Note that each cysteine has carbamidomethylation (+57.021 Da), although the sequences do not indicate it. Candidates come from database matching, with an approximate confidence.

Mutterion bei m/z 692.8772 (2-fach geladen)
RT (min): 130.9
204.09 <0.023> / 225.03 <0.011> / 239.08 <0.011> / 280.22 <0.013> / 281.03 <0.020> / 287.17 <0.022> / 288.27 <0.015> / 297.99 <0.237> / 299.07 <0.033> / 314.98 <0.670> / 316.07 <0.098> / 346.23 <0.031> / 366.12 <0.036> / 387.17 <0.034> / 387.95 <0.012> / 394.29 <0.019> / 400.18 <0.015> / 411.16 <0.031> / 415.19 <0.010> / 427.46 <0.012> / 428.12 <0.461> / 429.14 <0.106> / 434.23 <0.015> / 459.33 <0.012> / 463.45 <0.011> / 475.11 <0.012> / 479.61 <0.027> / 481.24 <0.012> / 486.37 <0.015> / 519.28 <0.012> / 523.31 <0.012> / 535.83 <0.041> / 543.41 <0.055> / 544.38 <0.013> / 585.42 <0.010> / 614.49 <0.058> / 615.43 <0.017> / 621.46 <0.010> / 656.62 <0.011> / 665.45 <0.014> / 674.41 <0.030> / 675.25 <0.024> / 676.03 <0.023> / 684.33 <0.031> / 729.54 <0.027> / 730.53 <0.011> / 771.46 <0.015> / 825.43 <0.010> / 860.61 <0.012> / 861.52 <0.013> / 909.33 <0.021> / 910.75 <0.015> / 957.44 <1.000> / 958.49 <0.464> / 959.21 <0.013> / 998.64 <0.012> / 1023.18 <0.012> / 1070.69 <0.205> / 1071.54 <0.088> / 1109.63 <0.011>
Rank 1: WQIPMDAGVVLR, probability 99%
PTMs: none | Molecular formula: C63H101N17O16S | Calculated monoisotopic mass: 1383.7333 Da | Intensity explained: 82% | From protein: o-succinylbenzoate synthase (menC, P58484) | Taxon: Escherichia coli | Residues whose order the peaks leave open: W1-Q2, P4-M5, G8-V9, V10-R12
Fragment annotation: y3+ 387.17, y5+ 543.41, y6+ 614.49, y7+ 729.54, y9+ 957.44, y10+ 1070.69, y10++ 535.83, b2+ 314.98, b3+ 428.12, b2-NH3+ 297.99, b3-NH3+ 411.16, a2+ 287.17, b3+ isotope 429.14, y5+ isotope 544.38, y6+ isotope 615.43, y7+ isotope 730.53, y9+ isotope 958.49, y10+ isotope 1071.54

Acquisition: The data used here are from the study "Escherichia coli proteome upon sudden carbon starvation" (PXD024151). The sample comes from Escherichia coli. The sample: material: cells. The sample was digested using trypsin. Note that the data were acquired on LTQ Orbitrap Elite with CID fragmentation. MS2 resolution: low (0.5 m/z tolerance).